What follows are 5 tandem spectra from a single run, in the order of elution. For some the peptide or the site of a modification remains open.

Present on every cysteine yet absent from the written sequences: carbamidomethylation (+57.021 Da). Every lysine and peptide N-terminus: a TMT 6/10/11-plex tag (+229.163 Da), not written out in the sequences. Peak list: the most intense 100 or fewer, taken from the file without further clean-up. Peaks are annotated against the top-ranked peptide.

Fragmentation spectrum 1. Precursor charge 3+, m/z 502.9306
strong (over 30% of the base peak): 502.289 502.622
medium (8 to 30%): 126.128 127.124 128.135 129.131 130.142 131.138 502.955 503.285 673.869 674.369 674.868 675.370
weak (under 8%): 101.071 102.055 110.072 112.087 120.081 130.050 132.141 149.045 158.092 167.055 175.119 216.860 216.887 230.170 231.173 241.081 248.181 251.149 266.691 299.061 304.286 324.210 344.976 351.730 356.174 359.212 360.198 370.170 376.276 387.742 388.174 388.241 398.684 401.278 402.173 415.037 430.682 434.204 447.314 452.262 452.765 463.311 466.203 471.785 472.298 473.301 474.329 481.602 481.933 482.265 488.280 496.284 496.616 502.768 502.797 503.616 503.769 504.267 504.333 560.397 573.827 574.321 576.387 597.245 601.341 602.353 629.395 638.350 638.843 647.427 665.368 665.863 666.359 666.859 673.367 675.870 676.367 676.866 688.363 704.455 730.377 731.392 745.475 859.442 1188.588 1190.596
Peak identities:
| m/z | ion |
|---|---|
| 376.276 | y1 +K |
| 463.311 | y2 +S |
| 576.387 | y3 +L |
| 647.427 | y4 +A |
| 704.455 | y5 +G |
| 359.212 | b1 +E |
| 402.173 | b4++ +CM(ox)H |
| 430.682 | b5++ +G |
| 466.203 | b6++ +A |
| 102.055 | immonium E |
| 110.072 | immonium H |
| 230.170 | cleaved tag |
| 126.128 | tag reporter |
| 127.124 | tag reporter |
| 128.135 | tag reporter |
| 129.131 | tag reporter |
| 130.142 | tag reporter |
| 131.138 | tag reporter |
| 132.141 | tag reporter isotope |
| 231.173 | cleaved tag isotope |
Proposed peptides:
#1 ECM(ox)HGALSK (0.70)

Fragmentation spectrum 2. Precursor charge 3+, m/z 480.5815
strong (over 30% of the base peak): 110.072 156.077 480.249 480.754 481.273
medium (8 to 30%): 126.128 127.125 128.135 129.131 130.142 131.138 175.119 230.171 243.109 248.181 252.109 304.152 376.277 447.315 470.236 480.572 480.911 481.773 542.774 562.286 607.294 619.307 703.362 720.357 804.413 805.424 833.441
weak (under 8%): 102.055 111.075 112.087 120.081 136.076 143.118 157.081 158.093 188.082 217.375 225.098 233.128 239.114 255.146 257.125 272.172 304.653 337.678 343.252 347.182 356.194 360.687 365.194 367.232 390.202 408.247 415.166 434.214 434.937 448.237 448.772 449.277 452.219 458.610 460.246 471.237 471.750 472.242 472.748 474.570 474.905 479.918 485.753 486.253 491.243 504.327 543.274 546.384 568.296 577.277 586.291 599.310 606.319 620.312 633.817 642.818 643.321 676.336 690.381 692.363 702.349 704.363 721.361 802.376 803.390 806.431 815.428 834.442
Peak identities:
| m/z | ion |
|---|---|
| 156.077 | y1 +H |
| 243.109 | y2 +S |
| 356.194 | y3 +L |
| 470.236 | y4 +N |
| 607.294 | y5 +H |
| 304.152 | y5++ |
| 390.202 | b1 +C |
| 491.243 | b2 +T |
| 562.286 | b3 +A |
| 619.307 | b4 +G |
| 720.357 | b5 +T |
| 833.441 | b6 +L |
| 485.753 | b7++ +H |
| 542.774 | b8++ +N |
| 599.310 | b9++ +L |
| 225.098 | y2-H2O |
| 452.219 | y4-H2O |
| 703.362 | y6-NH3 |
| 702.349 | b5-H2O |
| 815.428 | b6-H2O |
| 692.363 | a5 |
| 474.570 | p-H2O+++ |
| 252.109 | internal HN |
| 365.194 | internal LHN |
| 110.072 | immonium H |
| 230.171 | cleaved tag |
| 126.128 | tag reporter |
| 127.125 | tag reporter |
| 128.135 | tag reporter |
| 129.131 | tag reporter |
| 130.142 | tag reporter |
| 131.138 | tag reporter |
| 111.075 | immonium H isotope |
| 157.081 | y1 isotope |
| 304.653 | y5++ isotope |
| 471.237 | y4 isotope |
| 474.905 | p-H2O+++ isotope |
| 486.253 | b7++ isotope |
| 543.274 | b8++ isotope |
| 620.312 | b4 isotope |
| 704.363 | y6-NH3 isotope |
| 721.361 | b5 isotope |
| 834.442 | b6 isotope |
Proposed peptides:
#1 CTAGTLHNLSH (0.99)

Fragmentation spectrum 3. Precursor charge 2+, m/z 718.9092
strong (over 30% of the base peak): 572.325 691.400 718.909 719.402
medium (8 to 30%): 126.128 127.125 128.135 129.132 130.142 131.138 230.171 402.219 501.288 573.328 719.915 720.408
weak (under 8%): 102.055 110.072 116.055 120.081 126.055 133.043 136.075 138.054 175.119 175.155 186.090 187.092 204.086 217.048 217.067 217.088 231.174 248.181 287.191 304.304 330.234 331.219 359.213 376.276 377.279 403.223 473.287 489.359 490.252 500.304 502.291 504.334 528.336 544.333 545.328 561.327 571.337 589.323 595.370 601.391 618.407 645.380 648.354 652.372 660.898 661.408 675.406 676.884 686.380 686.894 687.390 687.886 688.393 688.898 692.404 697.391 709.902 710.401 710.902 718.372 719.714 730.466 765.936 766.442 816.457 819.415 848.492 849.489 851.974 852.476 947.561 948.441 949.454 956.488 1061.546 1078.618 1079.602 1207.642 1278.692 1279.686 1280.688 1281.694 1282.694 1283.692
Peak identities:
| m/z | ion |
|---|---|
| 376.276 | y1 +K |
| 489.359 | y2 +L |
| 618.407 | y3 +E |
| 848.492 | y5 +ET |
| 947.561 | y6 +V |
| 1078.618 | y7 +M |
| 359.213 | b1 +Q(deam) |
| 490.252 | b2 +M |
| 589.323 | b3 +V |
| 819.415 | b5 +ET |
| 948.441 | b6 +E |
| 1061.546 | b7 +L |
| 331.219 | a1 |
| 561.327 | a3 |
| 709.902 | p-H2O++ |
| 718.909 | p++ |
| 102.055 | immonium E |
| 230.171 | cleaved tag |
| 126.128 | tag reporter |
| 127.125 | tag reporter |
| 128.135 | tag reporter |
| 129.132 | tag reporter |
| 130.142 | tag reporter |
| 131.138 | tag reporter |
| 231.174 | cleaved tag isotope |
| 377.279 | y1 isotope |
| 710.401 | p-H2O++ isotope |
| 710.902 | p-H2O++ 2nd isotope |
| 849.489 | y5 isotope |
Proposed peptides:
#1 Q(deam)MVETELK (0.70)

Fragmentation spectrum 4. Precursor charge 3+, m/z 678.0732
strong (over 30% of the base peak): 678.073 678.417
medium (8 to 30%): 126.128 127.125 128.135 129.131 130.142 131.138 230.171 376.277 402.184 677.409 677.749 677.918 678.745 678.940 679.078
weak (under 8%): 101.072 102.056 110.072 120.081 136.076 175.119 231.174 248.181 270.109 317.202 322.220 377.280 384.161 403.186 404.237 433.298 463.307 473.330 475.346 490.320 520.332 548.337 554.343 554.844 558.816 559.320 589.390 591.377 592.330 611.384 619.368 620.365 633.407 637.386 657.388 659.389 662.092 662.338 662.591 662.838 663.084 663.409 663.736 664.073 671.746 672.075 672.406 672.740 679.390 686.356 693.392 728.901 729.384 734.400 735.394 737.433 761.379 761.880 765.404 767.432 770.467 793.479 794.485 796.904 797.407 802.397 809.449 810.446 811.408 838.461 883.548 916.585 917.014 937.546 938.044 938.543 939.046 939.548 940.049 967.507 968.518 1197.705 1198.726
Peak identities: -
Proposed peptides: unknown

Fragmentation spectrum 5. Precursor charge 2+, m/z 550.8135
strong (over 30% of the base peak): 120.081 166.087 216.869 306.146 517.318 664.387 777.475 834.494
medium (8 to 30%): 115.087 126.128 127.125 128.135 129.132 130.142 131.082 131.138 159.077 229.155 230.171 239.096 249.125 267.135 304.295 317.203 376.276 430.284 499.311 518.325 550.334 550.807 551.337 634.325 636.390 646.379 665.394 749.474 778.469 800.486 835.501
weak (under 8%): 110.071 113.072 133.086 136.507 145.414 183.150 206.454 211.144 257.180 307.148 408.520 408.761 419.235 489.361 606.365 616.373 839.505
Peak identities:
| m/z | ion |
|---|---|
| 166.087 | y1 +F |
| 267.135 | y2 +T |
| 317.203 | b1 +S |
| 430.284 | b2 +L |
| 517.318 | b3 +S |
| 664.387 | b4 +F |
| 777.475 | b5 +L |
| 834.494 | b6 +G |
| 249.125 | y2-H2O |
| 306.146 | y3-H2O |
| 419.235 | y4-H2O |
| 499.311 | b3-H2O |
| 646.379 | b4-H2O |
| 636.390 | a4 |
| 749.474 | a5 |
| 131.082 | internal GT-CO |
| 159.077 | internal GT |
| 120.081 | immonium F |
| 230.171 | cleaved tag |
| 126.128 | tag reporter |
| 127.125 | tag reporter |
| 128.135 | tag reporter |
| 129.132 | tag reporter |
| 130.142 | tag reporter |
| 131.138 | tag reporter |
| 307.148 | y3-H2O isotope |
| 518.325 | b3 isotope |
| 665.394 | b4 isotope |
| 835.501 | b6 isotope |
Proposed peptides:
#1 SLSFLGTF (0.99)

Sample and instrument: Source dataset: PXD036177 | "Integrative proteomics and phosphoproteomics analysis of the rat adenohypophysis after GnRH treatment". The sample is from Rattus norvegicus. Sample details: material: adenohypophysis; multiplexed conditions: negative control and GnRH (gonadorelin) treated. Digestion of the proteins employed trypsin. The fragmentation method was HCD, and the measurements were made on Q Exactive HF.